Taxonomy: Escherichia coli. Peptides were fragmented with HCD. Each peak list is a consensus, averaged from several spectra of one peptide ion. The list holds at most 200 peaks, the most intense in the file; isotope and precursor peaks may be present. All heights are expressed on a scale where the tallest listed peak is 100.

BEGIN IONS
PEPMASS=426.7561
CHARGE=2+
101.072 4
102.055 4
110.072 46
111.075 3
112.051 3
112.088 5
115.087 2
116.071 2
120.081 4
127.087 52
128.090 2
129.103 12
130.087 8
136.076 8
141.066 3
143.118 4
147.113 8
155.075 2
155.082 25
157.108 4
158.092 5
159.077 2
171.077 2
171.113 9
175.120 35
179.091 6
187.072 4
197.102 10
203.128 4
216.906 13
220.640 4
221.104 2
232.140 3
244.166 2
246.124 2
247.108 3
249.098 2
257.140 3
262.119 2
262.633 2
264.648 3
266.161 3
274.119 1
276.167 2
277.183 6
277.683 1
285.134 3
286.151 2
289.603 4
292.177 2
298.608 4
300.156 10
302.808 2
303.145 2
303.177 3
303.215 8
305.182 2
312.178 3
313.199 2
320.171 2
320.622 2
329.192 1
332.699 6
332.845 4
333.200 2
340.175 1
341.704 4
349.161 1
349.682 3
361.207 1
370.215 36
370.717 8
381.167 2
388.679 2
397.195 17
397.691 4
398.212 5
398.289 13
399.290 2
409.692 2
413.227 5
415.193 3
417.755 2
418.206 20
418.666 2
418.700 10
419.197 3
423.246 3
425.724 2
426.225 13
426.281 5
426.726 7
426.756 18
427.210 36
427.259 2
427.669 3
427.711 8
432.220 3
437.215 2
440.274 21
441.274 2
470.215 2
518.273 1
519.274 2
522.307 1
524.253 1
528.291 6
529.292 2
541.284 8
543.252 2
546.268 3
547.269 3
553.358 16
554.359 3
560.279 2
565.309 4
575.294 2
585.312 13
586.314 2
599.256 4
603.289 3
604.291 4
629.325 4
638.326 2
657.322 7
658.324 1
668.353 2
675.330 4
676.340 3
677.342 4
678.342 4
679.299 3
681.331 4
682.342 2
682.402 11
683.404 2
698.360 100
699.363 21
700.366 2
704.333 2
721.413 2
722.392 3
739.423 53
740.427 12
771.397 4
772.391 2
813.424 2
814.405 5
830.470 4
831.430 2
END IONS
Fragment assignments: imm E at 102.055 | imm H at 110.072 | imm H M+1 at 111.075 | imm R-NH3 at 112.088 | a2 at 143.118 | y1-H2O at 157.108 | y1-NH3 at 158.092 | b2 at 171.113 | y1 at 175.120 | y4^2+ at 277.183 | y4^2+ M+1 at 277.683 | b3 at 300.156 | y2 at 303.215 | y5-H2O^2+ at 332.699 | y5-H2O^2+ M+1 at 333.200 | y5^2+ at 341.704 | y6-H2O^2+ at 361.207 | y6^2+ at 370.215 | y6^2+ M+1 at 370.717 | prec-H2O^2+ at 417.755 | y3-NH3 at 423.246 | prec^2+ at 426.756 | prec^2+ M+1 at 427.259 | GEIH internal at 437.215 | y3 at 440.274 | y3 M+1 at 441.274 | y4 at 553.358 | y4 M+1 at 554.359 | y5 at 682.402 | y5 M+1 at 683.404 | y6-H2O at 721.413 | y6-NH3 at 722.392 | y6 at 739.423 | y6 M+1 at 740.427
Best match: IGEIHKR
Reliability: 99%
Mods: none | Elemental formula: C37H65N13O10 | Calculated mass: 851.4977 Da | Explained intensity: 34% | Bond coverage: 6 of 6 | Protein match: N-acetylmuramoyl-L-alanine amidase AmiB (amiB, P26365)